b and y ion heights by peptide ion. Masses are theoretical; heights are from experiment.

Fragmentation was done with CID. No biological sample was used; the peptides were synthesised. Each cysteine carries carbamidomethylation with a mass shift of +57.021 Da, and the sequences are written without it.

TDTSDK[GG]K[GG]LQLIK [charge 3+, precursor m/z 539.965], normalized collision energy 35
217.082(9%) b2+ / 260.197(2%) y2+ / 318.130(1%) b3+ / 373.281(3%) y3+ / 428.784(3%) y6++
501.340(5%) y4+ / 502.736(11%) b7++ / 520.189(2%) b5+ / 549.853(9%) y7++ / 559.278(1%) b8++
607.367(5%) y8++ / 614.424(10%) y5+ / 623.307(2%) b9++ / 650.883(18%) y9++ / 679.849(2%) b10++
701.407(100%) y10++ / 736.391(5%) b11++ / 758.920(6%) y11++

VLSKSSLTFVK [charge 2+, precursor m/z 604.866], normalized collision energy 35
213.160(10%) b2+ / 246.181(5%) y2+ / 300.192(5%) b3+ / 393.250(8%) y3+ / 408.745(1%) b8++
428.287(6%) b4+ / 455.274(13%) y8++ / 482.279(4%) b9++ / 494.297(9%) y4+ / 498.790(100%) y9++
515.319(7%) b5+ / 531.813(2%) b10++ / 555.332(42%) y10++ / 694.413(19%) y6+ / 715.435(5%) b7+
781.445(93%) y7+ / 816.483(7%) b8+ / 909.540(17%) y8+ / 963.551(15%) b9+ / 996.572(76%) y9+
1062.619(19%) b10+ / 1109.656(1%) y10+

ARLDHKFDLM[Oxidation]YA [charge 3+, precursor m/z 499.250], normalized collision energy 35
253.118(15%) y2+ / 297.161(2%) b5++ / 361.209(3%) b6++ / 400.154(1%) y3+ / 434.743(1%) b7++
456.257(6%) b4+ / 492.257(2%) b8++ / 520.747(4%) y8++ / 548.799(5%) b9++ / 593.315(2%) b5+
622.316(100%) b10++ / 703.848(33%) b11++ / 712.853(5%) y11++

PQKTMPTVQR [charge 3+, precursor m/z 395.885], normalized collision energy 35
175.119(6%) y1+ / 226.119(12%) b2+ / 293.655(6%) b5++ / 300.677(100%) y5++ / 303.178(12%) y2+
342.181(6%) b6++ / 354.214(19%) b3+ / 402.246(25%) y3+ / 442.239(6%) b8++ / 455.261(3%) b4+
480.768(12%) y8++ / 503.294(28%) y4+ / 544.798(22%) y9++ / 586.302(19%) b5+ / 600.346(50%) y5+

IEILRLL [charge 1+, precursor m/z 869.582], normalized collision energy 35
356.218(10%) b3+ / 401.287(5%) y3+ / 469.302(8%) b4+ / 514.371(22%) y4+ / 738.487(18%) b6+
756.498(100%) y6+

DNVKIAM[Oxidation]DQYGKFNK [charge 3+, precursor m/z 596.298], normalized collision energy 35
261.156(1%) y2+ / 378.706(1%) y6++ / 408.224(5%) y3+ / 442.735(6%) y7++ / 457.241(34%) b4+
500.248(4%) y8++ / 536.319(4%) y4+ / 570.325(13%) b5+ / 573.766(10%) y9++ / 609.285(45%) y10++
641.362(2%) b6+ / 665.827(100%) y11++ / 690.335(2%) b12++ / 729.874(5%) y12++ / 756.404(9%) y6+
763.869(4%) b13++ / 779.408(4%) y13++ / 788.397(4%) b7+ / 820.891(1%) b14++ / 836.430(1%) y14++
884.462(2%) y7+ / 903.424(2%) b8+ / 999.489(1%) y8+

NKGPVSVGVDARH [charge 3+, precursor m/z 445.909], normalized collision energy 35
156.077(9%) y1+ / 156.593(6%) y2++ / 192.111(8%) y3++ / 199.113(12%) b4++ / 243.145(12%) b2+
248.648(5%) b5++ / 249.625(14%) y4++ / 292.164(5%) b6++ / 299.159(17%) y5++ / 300.167(6%) b3+
312.178(6%) y2+ / 327.670(70%) y6++ / 341.698(9%) b7++ / 370.208(22%) b8++ / 377.204(31%) y7++
383.215(31%) y3+ / 397.219(9%) b4+ / 419.743(16%) b9++ / 420.720(23%) y8++ / 470.254(3%) y9++
477.256(6%) b10++ / 496.288(12%) b5+ / 498.242(80%) y4+ / 512.775(5%) b11++ / 518.780(14%) y10++
547.291(100%) y11++ / 583.320(34%) b6+ / 590.825(39%) b12++ / 597.310(36%) y5+ / 611.339(14%) y12++
654.332(72%) y6+ / 682.388(17%) b7+ / 739.410(22%) b8+ / 753.400(5%) y7+ / 840.432(3%) y8+
939.501(2%) y9+ / 953.505(2%) b10+

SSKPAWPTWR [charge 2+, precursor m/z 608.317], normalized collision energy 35
303.166(3%) b3+ / 400.219(1%) b4+ / 457.238(5%) y7++ / 462.246(2%) y3+ / 471.256(3%) b5+
521.285(16%) y8++ / 559.299(25%) y4+ / 657.336(8%) b6+ / 745.378(10%) y5+ / 816.415(5%) y6+
913.468(100%) y7+ / 1041.515(2%) b9+

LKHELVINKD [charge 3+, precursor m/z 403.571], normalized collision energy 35
134.045(4%) y1+ / 242.186(4%) b2+ / 245.137(10%) y4++ / 254.648(4%) b4++ / 262.140(7%) y2+
294.671(10%) y5++ / 311.190(46%) b5++ / 351.213(2%) y6++ / 360.724(100%) b6++ / 376.183(33%) y3+
379.245(9%) b3+ / 417.266(10%) b7++ / 474.287(5%) b8++ / 484.264(13%) y8++ / 489.267(80%) y4+
508.288(13%) b4+ / 538.335(13%) b9++ / 548.311(22%) y9++ / 588.335(38%) y5+ / 621.372(12%) b5+
701.419(3%) y6+ / 720.440(8%) b6+ / 833.524(1%) b7+

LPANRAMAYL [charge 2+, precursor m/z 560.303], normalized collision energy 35
211.144(3%) b2+ / 295.165(14%) y2+ / 366.202(4%) y3+ / 377.705(1%) b7++ / 413.224(6%) b8++
455.234(1%) y8++ / 494.755(100%) b9++ / 497.243(2%) y4+ / 503.761(45%) y9++ / 552.325(6%) b5+
623.362(3%) b6+ / 724.381(2%) y6+ / 754.403(15%) b7+ / 825.440(27%) b8+ / 838.424(3%) y7+
909.461(10%) y8+ / 988.503(10%) b9+ / 1006.514(4%) y9+

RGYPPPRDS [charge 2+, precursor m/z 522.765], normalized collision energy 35
214.130(1%) b2+ / 221.077(2%) y2+ / 237.627(5%) b4++ / 286.145(3%) y5++ / 334.672(4%) y6++
377.193(29%) b3+ / 412.730(32%) b7++ / 444.714(2%) y8++ / 470.243(100%) b8++ / 474.246(15%) b4+
571.299(8%) b5+ / 668.336(24%) y6+ / 831.400(4%) y7+ / 888.421(13%) y8+

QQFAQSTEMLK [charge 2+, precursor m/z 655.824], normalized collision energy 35
257.124(4%) b2+ / 260.197(8%) y2+ / 391.237(17%) y3+ / 404.193(8%) b3+ / 475.230(8%) b4+
520.280(17%) y4+ / 527.766(33%) y9++ / 591.795(33%) y10++ / 603.289(17%) b5+ / 621.328(38%) y5+
690.321(4%) b6+ / 708.360(100%) y6+ / 836.418(58%) y7+ / 907.455(33%) y8+ / 1054.524(29%) y9+
1164.535(8%) b10+

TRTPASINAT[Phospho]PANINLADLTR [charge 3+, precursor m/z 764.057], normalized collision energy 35
228.632(1%) b4++ / 252.642(2%) y4++ / 258.156(3%) b2+ / 276.167(5%) y2+ / 288.161(1%) y5++
344.703(2%) y6++ / 359.204(2%) b3+ / 389.251(6%) y3+ / 401.725(2%) y7++ / 421.230(2%) b8++
456.257(3%) b4+ / 458.267(3%) y8++ / 504.278(17%) y4+ / 515.288(8%) y9++ / 527.294(2%) b5+
547.255(32%) b10++ / 550.807(5%) y10++ / 575.315(20%) y5+ / 595.782(5%) b11++ / 599.333(100%) y11++
614.326(6%) b6+ / 631.300(8%) b12++ / 688.399(23%) y6+ / 689.840(16%) y12++ / 725.359(22%) y13++
727.410(9%) b7+ / 744.864(61%) b14++ / 782.380(3%) y14++ / 801.885(4%) b15++ / 802.442(47%) y7+
838.922(3%) y15++ / 841.453(5%) b8+ / 858.427(14%) b16++ / 882.438(4%) y16++ / 893.946(7%) b17++
912.490(6%) b9+ / 915.526(13%) y8+ / 917.957(11%) y17++ / 951.459(7%) b18++ / 966.483(5%) y18++
1008.002(6%) b19++ / 1017.007(6%) y19++ / 1029.569(13%) y9+ / 1058.525(9%) b20++ / 1093.504(25%) b10+
1095.057(12%) y20++ / 1100.606(7%) y10+ / 1197.659(62%) y11+